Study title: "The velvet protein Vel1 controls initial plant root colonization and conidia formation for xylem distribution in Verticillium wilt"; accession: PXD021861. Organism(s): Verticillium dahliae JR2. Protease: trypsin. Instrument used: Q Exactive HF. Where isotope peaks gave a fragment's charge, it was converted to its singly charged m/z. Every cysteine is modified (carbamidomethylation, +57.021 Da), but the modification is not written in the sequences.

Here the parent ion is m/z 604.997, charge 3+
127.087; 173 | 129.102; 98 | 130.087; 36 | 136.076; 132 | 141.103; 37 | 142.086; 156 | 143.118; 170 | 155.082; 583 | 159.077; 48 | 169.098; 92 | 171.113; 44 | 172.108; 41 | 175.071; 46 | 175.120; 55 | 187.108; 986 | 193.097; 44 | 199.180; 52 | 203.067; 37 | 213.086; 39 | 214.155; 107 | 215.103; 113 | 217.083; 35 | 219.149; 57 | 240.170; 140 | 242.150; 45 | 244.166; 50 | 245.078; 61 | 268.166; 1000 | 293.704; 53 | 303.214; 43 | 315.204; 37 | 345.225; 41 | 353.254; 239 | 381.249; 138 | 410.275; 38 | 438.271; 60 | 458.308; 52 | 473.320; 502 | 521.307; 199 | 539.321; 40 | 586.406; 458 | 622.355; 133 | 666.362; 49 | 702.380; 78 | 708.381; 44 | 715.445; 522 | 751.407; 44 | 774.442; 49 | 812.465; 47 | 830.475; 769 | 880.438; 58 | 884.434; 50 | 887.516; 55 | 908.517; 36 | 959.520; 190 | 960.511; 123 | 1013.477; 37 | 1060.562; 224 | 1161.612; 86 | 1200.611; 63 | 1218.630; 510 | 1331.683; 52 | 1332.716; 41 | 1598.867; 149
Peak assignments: {"303.214": "y2", "473.320": "y4", "586.406": "y5", "293.704": "y5++", "715.445": "y6", "830.475": "y7", "959.520": "y8", "1060.562": "y9", "1161.612": "y10", "1218.630": "y11", "666.362": "y12++", "751.407": "y14++", "1598.867": "y15", "215.103": "b2", "129.102": "y1-H2O", "130.087": "y1-NH3", "812.465": "y7-H2O", "1200.611": "y11-H2O", "187.108": "a2", "127.087": "internal PG-CO", "143.118": "internal GL-CO", "155.082": "internal PG", "159.077": "internal GT", "171.113": "internal GL", "217.083": "internal EN[+0.9840]-CO", "245.078": "internal EN[+0.9840]", "268.166": "internal PGL", "381.249": "internal PGLL", "438.271": "internal PGLLG", "539.321": "internal PGLLGT"}
Top hit: DVPGLLGTTEN[+0.9840]ELGIRK
Reliability: secure
Lower-ranked matches: nothing close
Mods: deamidation on N11; Share of listed intensity explained: 75%; Bonds covered: 12 of 16; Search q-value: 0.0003; Observed mass: 1811.969 Da